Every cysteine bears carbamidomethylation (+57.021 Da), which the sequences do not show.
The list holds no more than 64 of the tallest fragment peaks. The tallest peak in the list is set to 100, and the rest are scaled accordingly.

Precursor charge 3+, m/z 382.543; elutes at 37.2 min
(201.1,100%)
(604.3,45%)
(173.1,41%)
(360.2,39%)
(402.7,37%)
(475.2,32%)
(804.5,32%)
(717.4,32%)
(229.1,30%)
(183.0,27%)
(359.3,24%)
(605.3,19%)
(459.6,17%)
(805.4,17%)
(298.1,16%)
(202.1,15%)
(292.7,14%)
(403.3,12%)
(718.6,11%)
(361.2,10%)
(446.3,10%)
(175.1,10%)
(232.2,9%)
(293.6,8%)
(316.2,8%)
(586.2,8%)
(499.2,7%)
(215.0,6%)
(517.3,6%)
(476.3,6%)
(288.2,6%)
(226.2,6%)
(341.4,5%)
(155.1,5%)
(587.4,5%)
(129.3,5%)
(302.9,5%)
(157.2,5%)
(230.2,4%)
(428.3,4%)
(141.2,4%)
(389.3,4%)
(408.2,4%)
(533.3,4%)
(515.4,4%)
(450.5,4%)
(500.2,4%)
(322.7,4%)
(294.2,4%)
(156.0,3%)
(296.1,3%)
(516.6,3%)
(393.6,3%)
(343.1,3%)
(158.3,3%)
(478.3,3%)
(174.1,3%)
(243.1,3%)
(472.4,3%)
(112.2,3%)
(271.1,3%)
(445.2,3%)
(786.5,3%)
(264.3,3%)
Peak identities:
* 175.1 = y1
* 201.1 = a2
* 229.1 = b2
* 232.2 = y2
* 302.9 = y5 2+
* 359.3 = y6 2+
* 360.2 = y3
* 361.2 = y3 M+1
* 402.7 = y7 2+
* 459.6 = y8 2+
* 475.2 = y4
* 476.3 = y4 M+1
* 604.3 = y5
* 605.3 = y5 M+1
* 717.4 = y6
* 718.6 = y6 M+1
* 804.5 = y7
* 805.4 = y7 M+1
Assignment: IDLSLEDKGR
Probability correct: 99%
Molecular formula: C48H84N14O18 | Matched intensity: 61% | Bond coverage: 8 of 9 | Precursor neutral mass: 1144.607 Da | Order not fixed by the main ion series: I1-D2

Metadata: Source organism: Methylorubrum extorquens PA1. Sample details: strain: PA1; material: bacterial cells. The digest was prepared with trypsin. The peptide ions were fragmented by HCD; the mass spectrometer was Orbitrap Fusion. Low-resolution MS/MS; allow 0.5 m/z on fragment masses.